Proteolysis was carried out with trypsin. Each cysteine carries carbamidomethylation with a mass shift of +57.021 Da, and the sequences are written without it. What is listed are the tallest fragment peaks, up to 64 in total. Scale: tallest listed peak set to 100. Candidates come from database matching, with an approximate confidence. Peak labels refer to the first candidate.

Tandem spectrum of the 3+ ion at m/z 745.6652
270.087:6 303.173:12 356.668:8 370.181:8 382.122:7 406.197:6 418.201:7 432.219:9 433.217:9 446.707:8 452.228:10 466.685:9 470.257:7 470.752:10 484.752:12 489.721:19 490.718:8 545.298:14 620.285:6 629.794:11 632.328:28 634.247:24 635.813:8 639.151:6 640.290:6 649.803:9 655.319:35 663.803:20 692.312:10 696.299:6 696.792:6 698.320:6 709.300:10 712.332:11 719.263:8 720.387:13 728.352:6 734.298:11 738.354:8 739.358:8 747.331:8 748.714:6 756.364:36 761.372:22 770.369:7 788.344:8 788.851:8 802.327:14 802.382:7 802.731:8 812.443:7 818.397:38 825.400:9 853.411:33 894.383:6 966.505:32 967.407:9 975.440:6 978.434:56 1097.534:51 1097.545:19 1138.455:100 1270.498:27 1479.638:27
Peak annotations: 303.173 [y2 +QR], 432.219 [y3 +E], 545.298 [y4 +L], 632.328 [y5 +S], 761.372 [y6 +E], 818.397 [y7 +G], 978.434 [y8 +C], 489.721 [y8²⁺], 1138.455 [y9 +C], 1479.638 [y12 +PIM], 655.319 [b6], 756.364 [b7 +T], 853.411 [b8 +P], 966.505 [b9 +I], 1097.545 [b10 +M], 709.300 [b12²⁺ +CC], 802.327 [b14²⁺ +GE], 738.354 [b7-H2O], 418.201 [b8-H2O²⁺], 620.285 [b11-H2O²⁺], 719.263 [int(PIMCCG)]
Likeliest peptide: AFEHGITPIMCCGESLEQR
ID confidence: very strong, 99%
Modifications: only the fixed ones
Monoisotopic mass: 2233.9918 Da
Precursor error: -8.1 ppm
Intensity explained: 55%
Backbone bonds with an ion: 12 of 18
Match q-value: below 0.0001
Residues whose order the peaks leave open: A1-I6, Q18-R19